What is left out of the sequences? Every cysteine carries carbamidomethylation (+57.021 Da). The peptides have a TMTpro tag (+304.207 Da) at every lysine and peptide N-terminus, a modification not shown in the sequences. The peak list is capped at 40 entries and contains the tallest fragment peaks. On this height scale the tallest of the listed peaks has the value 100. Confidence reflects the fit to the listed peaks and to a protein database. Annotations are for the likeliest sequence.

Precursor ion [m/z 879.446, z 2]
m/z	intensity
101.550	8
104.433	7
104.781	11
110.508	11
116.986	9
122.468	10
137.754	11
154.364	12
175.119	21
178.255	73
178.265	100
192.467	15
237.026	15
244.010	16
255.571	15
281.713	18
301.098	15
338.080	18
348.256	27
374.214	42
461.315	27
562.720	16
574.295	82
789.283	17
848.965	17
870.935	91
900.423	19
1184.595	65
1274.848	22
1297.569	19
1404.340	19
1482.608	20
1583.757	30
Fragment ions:
| m/z | ion |
|---|---|
| 175.119 | y(1) |
| 374.214 | y(3) |
| 574.295 | y(5) |
| 900.423 | y(8) |
| 1297.569 | y(13) |
| 461.315 | b(1) |
| 1184.595 | b(9) |
| 1583.757 | b(13) |
| 870.935 | parent-NH3++ |
Putative peptide: RGPGGENPDAEAQR, 0.90
Modified residues: only the fixed ones | Molecular formula: C65[13C]7H117N23[15N]2O26 | Calculated mass: 1756.8777 Da | Explained intensity: 44% | Backbone bonds with an ion: 5 of 13

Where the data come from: The material is from Mus musculus. Cleaved with trypsin. The fragmentation method was HCD, and the measurements were made on Orbitrap Fusion Lumos.